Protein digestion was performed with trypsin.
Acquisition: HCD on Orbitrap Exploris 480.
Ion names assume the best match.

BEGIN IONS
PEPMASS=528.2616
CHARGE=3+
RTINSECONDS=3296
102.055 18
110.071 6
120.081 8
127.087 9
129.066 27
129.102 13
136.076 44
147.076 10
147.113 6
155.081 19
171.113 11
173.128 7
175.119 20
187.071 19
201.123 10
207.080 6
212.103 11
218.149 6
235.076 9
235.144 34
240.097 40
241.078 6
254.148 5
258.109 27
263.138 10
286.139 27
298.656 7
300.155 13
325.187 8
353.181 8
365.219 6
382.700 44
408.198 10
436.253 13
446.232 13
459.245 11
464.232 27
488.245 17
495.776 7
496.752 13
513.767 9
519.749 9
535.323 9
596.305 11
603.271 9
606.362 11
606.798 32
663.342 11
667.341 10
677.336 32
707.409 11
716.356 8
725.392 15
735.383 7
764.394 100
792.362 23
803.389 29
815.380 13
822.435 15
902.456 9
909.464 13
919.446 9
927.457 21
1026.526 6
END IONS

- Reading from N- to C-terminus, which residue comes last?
  Arginine, i.e. R.

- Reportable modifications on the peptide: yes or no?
  None to report.

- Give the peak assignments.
  175.119 -> y1, 459.245 -> y3, 596.305 -> y4, 298.656 -> y4++, 667.341 -> y5, 764.394 -> y6, 382.700 -> y6++, 927.457 -> y7, 464.232 -> y7++, 1026.526 -> y8, 513.767 -> y8++, 606.798 -> y10++, 663.342 -> y11++, 258.109 -> b2, 240.097 -> b2-H2O, 353.181 -> b3-H2O, 102.055 -> a1, 171.113 -> IG internal, 187.071 -> GE internal, 235.144 -> VY-CO internal, 263.138 -> VY internal, 286.139 -> GEV internal, 300.155 -> IGE internal, 110.071 -> H immonium, 120.081 -> F immonium, 136.076 -> Y immonium

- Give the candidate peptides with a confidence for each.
  EQIGEVYPAHFHR
ID confidence: 99%
Probably mixed in: M[Oxidation]SDTAVAFAK, charge 2, m/z 528.75; its peaks: 147.113 -> y1, 218.149 -> y2, 235.076 -> b2, 365.219 -> y3, 436.253 -> y4, 535.323 -> y5, 606.362 -> y6, 707.409 -> y7, 822.435 -> y8, 909.464 -> y9